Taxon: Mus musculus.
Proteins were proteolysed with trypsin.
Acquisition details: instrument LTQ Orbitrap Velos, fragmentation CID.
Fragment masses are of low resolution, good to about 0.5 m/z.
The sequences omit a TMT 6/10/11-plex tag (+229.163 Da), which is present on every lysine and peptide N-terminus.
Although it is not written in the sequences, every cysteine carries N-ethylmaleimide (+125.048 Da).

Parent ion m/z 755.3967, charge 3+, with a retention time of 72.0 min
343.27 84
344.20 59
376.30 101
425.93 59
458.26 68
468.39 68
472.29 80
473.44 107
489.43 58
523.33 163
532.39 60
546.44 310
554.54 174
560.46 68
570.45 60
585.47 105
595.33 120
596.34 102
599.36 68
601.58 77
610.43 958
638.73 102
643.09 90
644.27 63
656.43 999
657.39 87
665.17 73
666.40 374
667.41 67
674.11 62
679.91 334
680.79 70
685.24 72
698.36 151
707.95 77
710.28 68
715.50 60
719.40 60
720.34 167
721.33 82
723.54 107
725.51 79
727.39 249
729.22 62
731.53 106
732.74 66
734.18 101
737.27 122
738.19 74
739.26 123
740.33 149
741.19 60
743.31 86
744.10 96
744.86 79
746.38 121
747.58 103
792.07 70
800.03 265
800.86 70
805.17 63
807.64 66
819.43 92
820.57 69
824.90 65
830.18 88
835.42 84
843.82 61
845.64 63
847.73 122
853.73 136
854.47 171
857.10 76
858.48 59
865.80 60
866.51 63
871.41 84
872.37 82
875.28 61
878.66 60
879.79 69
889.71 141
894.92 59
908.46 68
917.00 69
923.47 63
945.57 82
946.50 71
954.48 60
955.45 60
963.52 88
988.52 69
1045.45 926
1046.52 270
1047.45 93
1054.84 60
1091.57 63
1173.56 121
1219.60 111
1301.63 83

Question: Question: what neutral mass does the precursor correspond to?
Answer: By the relation M = (m/z − 1.00728) × 3, M is 2263.168 Da.

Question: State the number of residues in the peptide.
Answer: 17 amino acid residues.

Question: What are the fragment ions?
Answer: 343.27 is b1, 458.26 is b2, 523.33 is y8^2+, 546.44 is b8^2+, 595.33 is b3, 610.43 is b9^2+, 666.40 is b4, 667.41 is b4 iso1, 707.95 is y11^2+, 720.34 is y5, 721.33 is y5 iso1, 723.54 is b11^2+, 800.03 is y13^2+, 819.43 is y6, 835.42 is y14^2+, 945.57 is b7-18, 963.52 is b7, 1045.45 is y8, 1046.52 is y8 iso1, 1091.57 is b8, 1173.56 is y9, 1219.60 is b9, 1301.63 is y10

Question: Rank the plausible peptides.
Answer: LDHAPSLQQPEVCFIGR
Conf.: 99%